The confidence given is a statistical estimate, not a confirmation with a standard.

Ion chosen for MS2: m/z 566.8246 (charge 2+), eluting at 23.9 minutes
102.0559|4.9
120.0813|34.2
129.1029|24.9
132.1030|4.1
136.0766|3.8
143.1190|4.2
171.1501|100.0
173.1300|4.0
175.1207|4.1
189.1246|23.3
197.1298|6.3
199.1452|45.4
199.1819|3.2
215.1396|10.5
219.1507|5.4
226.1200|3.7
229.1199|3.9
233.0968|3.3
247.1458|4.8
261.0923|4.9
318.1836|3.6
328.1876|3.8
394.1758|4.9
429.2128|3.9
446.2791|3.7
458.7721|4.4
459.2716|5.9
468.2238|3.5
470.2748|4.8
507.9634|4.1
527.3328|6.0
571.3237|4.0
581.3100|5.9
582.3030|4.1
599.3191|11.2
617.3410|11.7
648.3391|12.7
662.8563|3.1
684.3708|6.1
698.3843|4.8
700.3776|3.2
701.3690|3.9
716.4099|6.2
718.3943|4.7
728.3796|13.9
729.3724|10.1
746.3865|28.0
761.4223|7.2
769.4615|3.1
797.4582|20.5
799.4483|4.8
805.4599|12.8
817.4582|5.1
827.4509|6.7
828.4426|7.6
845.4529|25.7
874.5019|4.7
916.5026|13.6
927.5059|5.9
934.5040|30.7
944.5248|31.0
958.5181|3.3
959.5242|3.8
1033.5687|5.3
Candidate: VVEGNKGLFVA
Confidence: very high
Theoretical neutral mass: 1131.6288 Da | Mass error: +5.1 ppm | Bond coverage: 6 of 10 | Precursor neutral mass: 1131.635 Da | Termini: one end was not made by the enzyme | Order taken from the database: G4-G7, V10-A11
Peak labels:
a2+ 171.1501
b2+ 199.1452
imm F 120.0813
b9+ 944.5248
y9+ 934.5040
y2+ 189.1246
b8+ 797.4582
y8+ 805.4599
b7+ 684.3708
b9-NH3+ 927.5059
int FV-CO 219.1507
y10+ 1033.5687
imm E 102.0559
int FV 247.1458
int EGNK 429.2128
int VE 229.1199
b3+ 328.1876
int KGLF 446.2791
y3-H2O+ 318.1836
a8+ 769.4615

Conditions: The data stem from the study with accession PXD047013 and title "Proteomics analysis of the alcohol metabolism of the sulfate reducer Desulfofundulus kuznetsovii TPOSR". Taxonomy: Desulfofundulus sp. TPOSR. The proteins were cleaved with trypsin. Mass spectrometer Orbitrap Exploris 480, fragmentation HCD.